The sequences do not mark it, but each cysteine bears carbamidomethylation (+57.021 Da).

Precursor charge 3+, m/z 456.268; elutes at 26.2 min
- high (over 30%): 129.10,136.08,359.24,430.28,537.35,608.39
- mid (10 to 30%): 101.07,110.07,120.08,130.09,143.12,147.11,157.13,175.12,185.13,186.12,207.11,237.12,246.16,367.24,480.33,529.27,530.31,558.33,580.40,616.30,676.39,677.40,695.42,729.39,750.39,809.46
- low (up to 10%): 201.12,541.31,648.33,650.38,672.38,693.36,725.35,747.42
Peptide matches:
  RPLLGASNQALAR	99%
Mods: none; Calculated monoisotopic mass: 1365.7841 Da; Intensity explained: 39%; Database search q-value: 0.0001; Source protein: Eosinophil peroxidase (EPX, P11678); Position in protein: 157-169; Precursor neutral mass: 1365.782 Da
Labelled peaks: 430.28 = y4; 359.24 = y3; 608.39 = b6; 537.35 = b5; 175.12 = y1; 246.16 = y2; 558.33 = y5; 101.07 = imm Q; 480.33 = b4; 367.24 = b3; 695.42 = b7; 809.46 = b8; 672.38 = y6; 541.31 = y5-NH3

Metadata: The digestion used trypsin.